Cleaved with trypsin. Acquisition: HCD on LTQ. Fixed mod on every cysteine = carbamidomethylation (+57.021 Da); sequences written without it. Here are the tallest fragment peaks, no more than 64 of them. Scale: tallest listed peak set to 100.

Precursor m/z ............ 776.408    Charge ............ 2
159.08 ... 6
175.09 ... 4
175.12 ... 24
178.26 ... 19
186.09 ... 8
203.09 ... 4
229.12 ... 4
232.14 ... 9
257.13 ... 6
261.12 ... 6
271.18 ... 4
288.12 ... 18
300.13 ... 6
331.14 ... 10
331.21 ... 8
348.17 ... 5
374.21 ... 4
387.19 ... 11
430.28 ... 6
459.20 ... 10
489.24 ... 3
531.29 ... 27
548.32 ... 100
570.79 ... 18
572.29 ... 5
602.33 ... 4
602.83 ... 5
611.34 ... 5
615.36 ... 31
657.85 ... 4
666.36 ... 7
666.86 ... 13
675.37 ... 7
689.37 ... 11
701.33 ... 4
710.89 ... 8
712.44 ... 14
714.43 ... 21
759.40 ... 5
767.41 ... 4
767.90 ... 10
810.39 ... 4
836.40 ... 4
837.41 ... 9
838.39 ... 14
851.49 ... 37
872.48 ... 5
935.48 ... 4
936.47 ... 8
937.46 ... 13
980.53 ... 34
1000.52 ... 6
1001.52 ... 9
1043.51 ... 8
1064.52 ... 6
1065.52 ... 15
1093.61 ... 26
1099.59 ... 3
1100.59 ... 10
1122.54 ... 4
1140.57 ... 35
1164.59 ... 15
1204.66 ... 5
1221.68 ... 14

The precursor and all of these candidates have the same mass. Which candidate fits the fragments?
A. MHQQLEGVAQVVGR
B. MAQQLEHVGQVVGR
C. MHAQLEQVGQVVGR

Choice B (MAQQLEHVGQVVGR). The b and y ions that match come to 6 for A, 21 for B and 10 for C.

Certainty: confident
Annotation:
175.12  y1
232.14  y2
331.21  y3
430.28  y4
615.36  y6
714.43  y7
851.49  y8
980.53  y9
1093.61  y10
1221.68  y11
611.34  y11²⁺
675.37  y12²⁺
710.89  y13²⁺
203.09  b2
331.14  b3
459.20  b4
572.29  b5
701.33  b6
838.39  b7
937.46  b8
1122.54  b10
1204.66  y11-NH3
602.83  y11-NH3²⁺
666.36  y12-H2O²⁺
666.86  y12-NH3²⁺
175.09  a2
810.39  a7
767.41  p-H2O²⁺
767.90  p-NH3²⁺
186.09  int. GQ
257.13  int. QQ